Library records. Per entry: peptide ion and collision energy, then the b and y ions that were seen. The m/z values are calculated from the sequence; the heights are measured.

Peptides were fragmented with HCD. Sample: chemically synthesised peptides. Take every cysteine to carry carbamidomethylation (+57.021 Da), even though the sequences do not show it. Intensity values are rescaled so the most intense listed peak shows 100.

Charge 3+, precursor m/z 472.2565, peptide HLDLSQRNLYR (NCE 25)
- 175.119;10.34 <y1>
- 251.150;40.33 <b2>
- 283.158;0.61 <y4^2>
- 338.182;1.92 <y2>
- 361.209;0.73 <y5^2>
- 366.177;12.08 <b3>
- 425.238;1.28 <y6^2>
- 425.730;2.71 <b7^2>
- 451.266;1.79 <y3>
- 468.754;5.08 <y7^2>
- 479.261;2.91 <b4>
- 482.752;2.80 <b8^2>
- 525.296;49.68 <y8^2>
- 539.294;7.18 <b9^2>
- 565.309;3.52 <y4>
- 566.293;1.21 <b5>
- 582.810;100.00 <y9^2>
- 620.825;4.68 <b10^2>
- 639.352;86.28 <y10^2>

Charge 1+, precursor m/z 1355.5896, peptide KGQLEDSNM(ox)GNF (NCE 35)
- 186.124;3.26 <b2>
- 280.129;2.23 <y2>
- 314.182;14.48 <b3>
- 427.266;21.88 <b4>
- 484.186;5.61 <y4>
- 556.309;46.48 <b5>
- 598.229;3.57 <y5>
- 671.336;100.00 <b6>
- 685.261;2.51 <y6>
- 758.368;26.61 <b7>
- 872.411;38.65 <b8>
- 1019.446;9.53 <b9>
- 1042.415;2.41 <y9>
- 1076.468;5.31 <b10>
- 1190.511;9.08 <b11>

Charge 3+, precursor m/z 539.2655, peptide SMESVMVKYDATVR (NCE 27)
- 175.119;3.32 <y1>
- 219.080;14.78 <b2>
- 348.122;3.18 <b3>
- 375.235;1.40 <y3>
- 426.732;5.96 <y7^2>
- 446.272;5.10 <y4>
- 476.267;6.05 <y8^2>
- 528.249;0.87 <b9^2>
- 541.787;14.93 <y9^2>
- 561.299;4.61 <y5>
- 591.321;11.09 <y10^2>
- 634.837;34.28 <y11^2>
- 699.358;100.00 <y12^2>
- 724.362;14.22 <y6>
- 764.879;6.91 <y13^2>
- 852.457;9.17 <y7>
- 951.526;4.23 <y8>
- 1082.566;2.63 <y9>

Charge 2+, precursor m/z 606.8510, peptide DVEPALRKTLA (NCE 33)
- 203.139;8.00 <y2>
- 215.103;86.08 <b2>
- 304.187;0.79 <y3>
- 344.145;11.88 <b3>
- 351.237;0.71 <y6^2>
- 386.756;2.11 <y7^2>
- 432.282;8.34 <y4>
- 435.282;100.00 <y8^2>
- 441.198;1.09 <b4>
- 499.803;9.95 <y9^2>
- 505.785;4.43 <b9^2>
- 512.235;0.61 <b5>
- 549.338;3.91 <y10^2>
- 562.327;1.81 <b10^2>
- 588.383;4.23 <y5>
- 625.319;0.19 <b6>
- 701.467;5.07 <y6>
- 772.504;7.46 <y7>
- 869.557;68.90 <y8>
- 909.515;2.81 <b8>
- 998.599;12.01 <y9>
- 1010.563;0.84 <b9>

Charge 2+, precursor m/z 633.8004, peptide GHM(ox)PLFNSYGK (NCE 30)
- 147.113;22.60 <y1>
- 195.088;100.00 <b2>
- 204.134;21.20 <y2>
- 342.123;48.10 <b3>
- 367.198;3.92 <y3>
- 454.230;8.86 <y4>
- 568.273;26.03 <y5>
- 605.290;3.86 <y10^2>
- 699.328;2.38 <b6>
- 715.341;14.93 <y6>
- 828.425;7.47 <y7>
- 925.478;94.82 <y8>
- 1072.513;27.03 <y9>

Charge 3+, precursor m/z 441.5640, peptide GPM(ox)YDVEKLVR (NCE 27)
- 155.081;29.39 <b2>
- 175.119;15.58 <y1>
- 194.139;2.93 <y3^2>
- 258.187;15.54 <y4^2>
- 274.187;19.48 <y2>
- 302.117;9.44 <b3>
- 322.708;6.44 <y5^2>
- 372.242;54.44 <y6^2>
- 387.271;54.99 <y3>
- 429.756;25.65 <y7^2>
- 465.180;2.62 <b4>
- 468.710;0.25 <b8^2>
- 511.287;85.49 <y8^2>
- 515.366;37.31 <y4>
- 580.207;14.68 <b5>
- 584.805;100.00 <y9^2>
- 633.332;3.89 <y10^2>
- 644.409;18.05 <y5>
- 679.276;4.82 <b6>
- 743.477;7.15 <y6>
- 808.318;1.84 <b7>
- 858.504;9.86 <y7>
- 936.413;0.39 <b8>
- 1021.568;2.35 <y8>

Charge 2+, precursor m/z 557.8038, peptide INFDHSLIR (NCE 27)
- 175.119;11.75 <y1>
- 228.134;39.21 <b2>
- 288.203;4.49 <y2>
- 313.193;8.27 <y5^2>
- 370.706;4.06 <y6^2>
- 375.203;4.16 <b3>
- 401.287;4.06 <y3>
- 444.240;46.17 <y7^2>
- 488.319;17.30 <y4>
- 490.230;4.59 <b4>
- 501.262;100.00 <y8^2>
- 625.378;26.44 <y5>
- 627.289;4.94 <b5>
- 714.321;2.48 <b6>
- 740.405;24.28 <y6>
- 827.405;2.89 <b7>
- 887.473;39.28 <y7>
- 940.489;3.64 <b8>
- 1001.516;10.02 <y8>

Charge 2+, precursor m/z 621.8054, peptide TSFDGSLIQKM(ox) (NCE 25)
- 166.053;43.87 <y1>
- 189.087;29.83 <b2>
- 294.148;32.91 <y2>
- 336.155;6.29 <b3>
- 422.207;36.60 <y3>
- 451.182;7.03 <b4>
- 454.231;3.48 <y8^2>
- 527.766;100.00 <y9^2>
- 535.291;22.94 <y4>
- 539.282;4.48 <b10^2>
- 571.282;14.39 <y10^2>
- 595.236;3.72 <b6>
- 648.375;14.67 <y5>
- 708.320;3.73 <b7>
- 735.407;14.27 <y6>
- 792.428;23.77 <y7>
- 821.404;7.07 <b8>
- 907.455;98.10 <y8>
- 949.463;7.14 <b9>
- 1054.524;46.29 <y9>
- 1077.557;11.63 <b10>
- 1141.556;4.59 <y10>

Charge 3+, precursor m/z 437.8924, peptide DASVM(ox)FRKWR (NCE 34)
- 175.119;31.71 <y1>
- 187.071;25.68 <b2>
- 274.103;3.28 <b3>
- 323.201;3.60 <y4^2>
- 361.198;2.98 <y2>
- 396.735;13.16 <y5^2>
- 470.253;25.34 <y6^2>
- 489.293;6.62 <y3>
- 519.787;29.35 <y7^2>
- 563.303;100.00 <y8^2>
- 598.821;5.87 <y9^2>
- 951.472;0.79 <b8>

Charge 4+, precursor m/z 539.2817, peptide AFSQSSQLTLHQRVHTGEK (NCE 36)
- 147.113;58.89 <y1>
- 219.113;39.87 <b2>
- 333.177;12.81 <y3>
- 434.225;46.09 <y4>
- 546.289;45.80 <y9^2>
- 571.283;12.81 <y5>
- 602.831;16.14 <y10^2>
- 653.355;79.98 <y11^2>
- 709.897;74.41 <y12^2>
- 773.926;26.76 <y13^2>
- 817.442;45.56 <y14^2>
- 860.948;100.00 <b15^2>
- 860.958;100.00 <y15^2>
- 954.512;16.64 <y8>
- 1004.503;11.98 <b18^2>
- 1091.570;26.03 <y9>

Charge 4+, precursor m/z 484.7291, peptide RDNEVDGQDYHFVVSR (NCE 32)
- 175.119;5.64 <y1>
- 258.114;2.99 <b4^2>
- 262.151;7.86 <y2>
- 272.135;4.38 <b2>
- 307.648;0.69 <b5^2>
- 361.219;11.17 <y3>
- 372.711;11.38 <y6^2>
- 384.193;0.88 <y9^3>
- 386.178;23.68 <b3>
- 454.243;8.87 <y7^2>
- 460.288;13.92 <y4>
- 511.756;9.73 <y8^2>
- 515.215;100.00 <b9^2>
- 515.221;100.00 <b4>
- 575.786;2.13 <y9^2>
- 604.296;19.53 <y10^2>
- 607.356;30.83 <y5>
- 614.289;5.99 <b5>
- 661.810;37.40 <y11^2>
- 711.344;2.08 <y12^2>
- 729.316;1.95 <b6>
- 744.415;17.76 <y6>
- 907.478;7.12 <y7>
- 1022.505;7.89 <y8>

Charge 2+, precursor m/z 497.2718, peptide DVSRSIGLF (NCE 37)
- 166.086;83.06 <y1>
- 215.103;7.16 <b2>
- 279.170;7.39 <y2>
- 302.135;0.73 <b3>
- 336.192;0.89 <y3>
- 358.190;0.71 <b7^2>
- 458.236;10.92 <b4>
- 545.268;16.17 <b5>
- 658.352;9.52 <b6>
- 692.409;4.40 <y6>
- 715.373;100.00 <b7>
- 779.441;62.45 <y7>
- 828.457;33.42 <b8>